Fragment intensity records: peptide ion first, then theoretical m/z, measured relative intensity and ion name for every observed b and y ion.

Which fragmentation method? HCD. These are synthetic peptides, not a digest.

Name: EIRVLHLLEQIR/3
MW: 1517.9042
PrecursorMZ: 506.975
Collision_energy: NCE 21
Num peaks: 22
175.12 4 y1
288.20 1 y2
306.20 1 b5^2
329.70 1 y5^2
374.73 100 b6^2
386.24 19 y6^2
399.24 1 b3
416.26 12 y3
431.27 94 b7^2
454.77 11 y7^2
487.81 40 b8^2
511.31 1 y8^2
545.30 61 y4
552.33 13 b9^2
560.85 2 y9^2
611.39 17 b5
616.36 8 b10^2
658.39 97 y5
672.90 4 b11^2
748.45 37 b6
771.47 42 y6
861.53 1 b7

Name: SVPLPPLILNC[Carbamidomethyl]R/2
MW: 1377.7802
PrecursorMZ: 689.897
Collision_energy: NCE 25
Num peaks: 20
175.12 1 y1
187.11 3 b2
284.16 6 b3
335.15 1 y2
397.24 4 b4
443.25 1 y7^2
449.19 1 y3
491.78 100 y8^2
494.30 1 b5
548.32 1 y9^2
562.28 1 y4
596.85 34 y10^2
646.38 1 y11^2
675.36 1 y5
788.44 1 y6
817.52 1 b8
885.50 4 y7
982.55 28 y8
1095.63 1 y9
1192.69 4 y10

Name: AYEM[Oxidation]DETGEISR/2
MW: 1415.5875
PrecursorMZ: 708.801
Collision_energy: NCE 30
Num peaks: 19
175.12 14 y1
235.11 66 b2
262.15 42 y2
364.15 26 b3
375.24 36 y3
504.28 14 y4
511.19 6 b4
527.23 11 y9^2
561.30 71 y5
591.75 8 y10^2
626.21 5 b5
662.35 85 y6
673.28 15 y11^2
755.26 2 b6
791.39 48 y7
856.30 2 b7
906.42 100 y8
1053.45 63 y9
1182.49 48 y10

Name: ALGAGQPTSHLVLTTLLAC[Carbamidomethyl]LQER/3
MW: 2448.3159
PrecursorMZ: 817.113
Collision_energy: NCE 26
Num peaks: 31
175.12 9 y1
185.13 10 b2
242.15 10 b3
304.16 4 y2
313.19 4 b4
432.22 12 y3
445.23 3 y7^2
498.27 10 b6
517.27 3 b11^2
545.30 16 y4
566.81 13 b12^2
623.35 23 b13^2
659.36 3 y11^2
673.88 10 b14^2
705.33 48 y5
724.40 13 b15^2
776.37 100 y6
780.94 13 b16^2
837.48 5 b17^2
889.46 64 y7
976.54 18 y17^2
1002.54 29 y8
1033.54 4 b11
1069.08 12 y19^2
1103.59 18 y9
1132.61 12 b12
1133.10 25 y21^2
1204.64 17 y10
1245.69 13 b13
1317.72 11 y11
1416.79 4 y12

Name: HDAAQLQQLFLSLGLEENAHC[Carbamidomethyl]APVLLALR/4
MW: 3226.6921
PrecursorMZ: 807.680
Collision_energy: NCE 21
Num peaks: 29
318.66 2 b6^2
382.69 6 b7^2
446.72 16 b8^2
503.26 29 b9^2
523.23 5 b5
576.79 24 b10^2
633.34 19 b11^2
636.31 5 b6
676.85 17 b12^2
732.39 7 y13^2
733.39 2 b13^2
741.74 2 y20^3
761.90 10 b14^2
764.37 7 b7
781.53 5 y7
796.91 13 y14^2
853.46 21 y15^2
881.97 100 y16^2
882.97 27 b16^2
892.43 13 b8
938.51 20 y17^2
982.03 42 y18^2
1005.51 11 b9
1038.57 29 y19^2
1112.10 29 y20^2
1152.58 6 b10
1168.64 6 y21^2
1224.09 2 b22^2
1232.67 3 y22^2

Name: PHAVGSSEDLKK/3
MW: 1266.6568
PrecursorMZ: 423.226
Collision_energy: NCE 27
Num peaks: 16
147.11 28 y1
194.65 23 y3^2
235.12 100 b2
275.21 23 y2
360.20 35 y6^2
405.22 16 b4
432.23 25 y8^2
462.25 35 b5
503.32 74 y4
517.28 39 y10^2
549.28 18 b6
585.81 55 y11^2
632.36 52 y5
636.31 18 b7
719.39 42 y6
863.45 48 y8